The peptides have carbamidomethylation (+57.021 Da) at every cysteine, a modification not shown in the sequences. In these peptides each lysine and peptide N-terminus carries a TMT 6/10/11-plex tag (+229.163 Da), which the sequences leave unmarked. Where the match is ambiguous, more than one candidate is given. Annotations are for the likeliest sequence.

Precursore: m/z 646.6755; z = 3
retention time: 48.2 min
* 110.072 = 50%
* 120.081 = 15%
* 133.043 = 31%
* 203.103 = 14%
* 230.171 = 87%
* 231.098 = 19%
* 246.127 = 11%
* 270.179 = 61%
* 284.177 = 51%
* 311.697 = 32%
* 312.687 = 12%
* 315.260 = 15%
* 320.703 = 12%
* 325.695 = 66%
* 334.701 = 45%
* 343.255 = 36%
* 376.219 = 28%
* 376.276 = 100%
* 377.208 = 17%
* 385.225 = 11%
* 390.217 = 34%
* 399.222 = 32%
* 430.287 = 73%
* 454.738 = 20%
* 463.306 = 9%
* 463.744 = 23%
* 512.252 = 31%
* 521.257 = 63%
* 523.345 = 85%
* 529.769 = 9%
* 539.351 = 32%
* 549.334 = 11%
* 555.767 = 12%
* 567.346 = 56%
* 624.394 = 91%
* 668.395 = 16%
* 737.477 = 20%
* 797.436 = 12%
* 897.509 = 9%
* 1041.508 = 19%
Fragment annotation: {"y1": 376.276, "y2": 523.345, "y3": 624.394, "y4": 737.477, "y5": 897.509, "b1": 343.255, "b2": 430.287, "b3": 567.346, "b3^2": 284.177, "b4": 668.395, "b4^2": 334.701, "b5": 797.436, "b5^2": 399.222, "b6^2": 463.744, "b7": 1041.508, "b7^2": 521.257, "b3-H2O": 549.334, "b4-H2O^2": 325.695, "b5-H2O^2": 390.217, "b6-H2O^2": 454.738, "b7-H2O^2": 512.252, "a1": 315.260, "a3": 539.351, "internal TE-CO": 203.103, "internal TE": 231.098, "H immonium": 110.072, "F immonium": 120.081, "C(cam) immonium": 133.043, "tag ion": 230.171}
First choice: ISHTEEDCLTFK
Conf.: 99%
Formula: C79[13C]8H138N18[15N]2O27S
Calculated mass: 1936.9970 Da
Share of listed intensity explained: 84%
Bonds covered: 11 of 11
Taxon: Mus musculus
Observed mass: 1937.005 Da
Order taken from the database: none

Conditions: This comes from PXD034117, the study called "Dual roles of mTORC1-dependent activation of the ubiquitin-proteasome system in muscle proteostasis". Sample origin: Mus musculus. Sample details: material: skeletal muscle. The proteins were cleaved with trypsin. Instrument = Q Exactive HF.